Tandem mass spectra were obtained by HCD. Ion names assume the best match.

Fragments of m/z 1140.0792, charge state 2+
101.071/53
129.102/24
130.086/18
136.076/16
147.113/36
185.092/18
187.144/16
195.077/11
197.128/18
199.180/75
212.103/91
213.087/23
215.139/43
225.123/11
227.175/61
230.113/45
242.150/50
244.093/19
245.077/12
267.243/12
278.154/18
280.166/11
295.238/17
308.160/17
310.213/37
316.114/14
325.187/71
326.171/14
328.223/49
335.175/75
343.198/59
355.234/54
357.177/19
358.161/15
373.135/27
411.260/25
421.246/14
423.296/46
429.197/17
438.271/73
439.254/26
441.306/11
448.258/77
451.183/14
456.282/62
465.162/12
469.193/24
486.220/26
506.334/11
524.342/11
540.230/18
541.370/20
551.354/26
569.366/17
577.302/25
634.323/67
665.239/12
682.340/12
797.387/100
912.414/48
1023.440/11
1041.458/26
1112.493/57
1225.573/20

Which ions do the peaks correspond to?
147.11 y1
278.15 y2
335.18 y3
448.26 y4
577.30 y5
634.32 y6
797.39 y7
912.41 y8
1041.46 y9
1112.49 y10
1225.57 y11
227.18 b2
355.23 b3
456.28 b4
569.37 b5
129.10 y1-H2O
130.09 y1-NH3
1023.44 y9-H2O
438.27 b4-H2O
439.25 b4-NH3
551.35 b5-H2O
199.18 a2
541.37 a5
187.14 internal TL-CO
197.13 internal TL-H2O
212.10 internal QT-H2O
215.14 internal TL
230.11 internal QT
242.15 internal LQ
244.09 internal QD
245.08 internal DE
310.21 internal TLL-H2O
316.11 internal AED
325.19 internal LQT-H2O
328.22 internal TLL
343.20 internal LQT
357.18 internal LQD
358.16 internal DEI
373.14 internal QDE
429.20 internal DEIA
465.16 internal EDYG
486.22 internal LQDE
101.07 immonium Q
136.08 immonium Y

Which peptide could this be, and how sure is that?
LLQTLLQDEIAEDYGELGMK
Match confidence: high

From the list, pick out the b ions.
b2, b3, b4 and b5.

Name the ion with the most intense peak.
m/z 797.387 is labelled y7, which refers to the last 7 residues (YGELGMK), charge 1+.

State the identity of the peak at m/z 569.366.
At m/z 569.366 the ion is b5, which denotes the first 5 residues (LLQTL), charge 1+.